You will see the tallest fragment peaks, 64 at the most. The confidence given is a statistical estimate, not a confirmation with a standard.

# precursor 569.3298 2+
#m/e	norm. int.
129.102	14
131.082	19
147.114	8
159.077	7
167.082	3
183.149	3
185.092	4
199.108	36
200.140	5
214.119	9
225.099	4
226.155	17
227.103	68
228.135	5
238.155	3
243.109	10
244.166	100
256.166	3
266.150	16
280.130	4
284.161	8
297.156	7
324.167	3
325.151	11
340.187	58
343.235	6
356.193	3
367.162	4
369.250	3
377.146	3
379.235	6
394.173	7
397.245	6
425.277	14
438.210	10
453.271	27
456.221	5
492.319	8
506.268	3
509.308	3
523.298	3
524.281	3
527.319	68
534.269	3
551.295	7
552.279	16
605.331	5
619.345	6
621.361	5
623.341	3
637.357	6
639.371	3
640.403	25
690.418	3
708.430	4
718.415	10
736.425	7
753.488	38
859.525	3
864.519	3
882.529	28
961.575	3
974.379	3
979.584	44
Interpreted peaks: 147.114 -> y1 +K; 244.166 -> y2 +P; 343.235 -> y3 +V; 527.319 -> y5 +PS; 640.403 -> y6 +L; 753.488 -> y7 +L; 882.529 -> y8 +E; 979.584 -> y9 +P; 159.077 -> b2 +SA; 129.102 -> y1-H2O; 226.155 -> y2-H2O; 509.308 -> y5-H2O; 864.519 -> y8-H2O; 961.575 -> y9-H2O; 367.162 -> b4-H2O; 131.082 -> a2; 228.135 -> a3; 167.082 -> internal-PS-H2O; 185.092 -> internal-PS; 199.108 -> internal-PE-CO; 227.103 -> internal-PE; 266.150 -> internal-PSV-H2O; 284.161 -> internal-PSV; 340.187 -> internal-PEL; 397.245 -> internal-LPSV; 453.271 -> internal-PELL; 637.357 -> internal-PELLPS
Best match: SAPELLPSVPK 0.99
Chemical formula: C52H88N12O16
Calculated mass: 1136.6441 Da
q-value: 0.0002
From protein: ATP synthase F(0) complex subunit B1, mitochondrial (asb-1, Q20053)
Species: Caenorhabditis elegans
Termini: one end was not made by the enzyme

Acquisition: The analysed material came from Caenorhabditis elegans. Recorded for this sample: strain: syp-4::ha(ie29); gfp::cosa-1(meIs8); genotype: HA-tagged SYP-4, GFP-tagged COSA-1; material: meiotic nuclei from germline; time: young adult (48 hours after L1); medium: peptone-enriched nematode growth medium with E. coli OP50; treatment: bait: anti-HA antibody (SYP-4::HA); extract: anti-HA immunoprecipitation, in-gel digestion. Digestion enzyme: chymotrypsin.